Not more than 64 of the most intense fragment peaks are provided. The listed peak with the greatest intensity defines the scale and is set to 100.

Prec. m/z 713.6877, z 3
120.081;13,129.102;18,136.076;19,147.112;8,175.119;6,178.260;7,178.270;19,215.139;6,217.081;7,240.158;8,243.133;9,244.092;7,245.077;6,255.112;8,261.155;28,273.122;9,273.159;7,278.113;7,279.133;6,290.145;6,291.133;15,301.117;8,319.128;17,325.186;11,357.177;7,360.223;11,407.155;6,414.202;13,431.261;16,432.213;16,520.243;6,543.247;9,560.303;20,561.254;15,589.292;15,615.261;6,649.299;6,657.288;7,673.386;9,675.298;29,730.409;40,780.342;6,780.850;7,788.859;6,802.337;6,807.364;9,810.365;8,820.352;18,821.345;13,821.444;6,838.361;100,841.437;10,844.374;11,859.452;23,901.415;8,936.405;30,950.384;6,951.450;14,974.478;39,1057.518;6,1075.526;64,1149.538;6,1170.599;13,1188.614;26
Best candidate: [Acetyl]-EFLENYLLTDEGLEAVNK - 80%
Neutral mass: 2138.041 Da
Ions assigned: b6 (838.361); y10 (1075.526); y7 (730.409); y9 (974.478); b5 (675.298); y2 (261.155); y11 (1188.614); y8 (859.452); y5 (560.303); imm(Y) (136.076); b6-H2O (820.352); y1-H2O (129.102); b2 (319.128); b3 (432.213); y4 (431.261); b4 (561.254); a2 (291.133); b7 (951.450); imm(F) (120.081); b3-H2O (414.202); y11-H2O (1170.599); y3 (360.223); y8-H2O (841.437); y6 (673.386); int LE (243.133); b4-H2O (543.247); a6 (810.365); b2-H2O (301.117); y1 (147.112); int LEN (357.177); int EN (244.092); int NY (278.113); int TD (217.081); b5-H2O (657.288); int LT (215.139); int DE (245.077); y10-H2O (1057.518); int ENY (407.155); int LENY (520.243)

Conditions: Species of origin: Saccharomyces cerevisiae. Sample conditions: material: recombinant Sgo1 (350-590) with Ycg1 (6-932, delta 499-555)-Brn1 (384-529); treatment: BS3 crosslinking; extract: gel band, trypsin digest. Enzyme used for proteolysis: trypsin. The mass spectrometer used for acquisition was Orbitrap Fusion Lumos.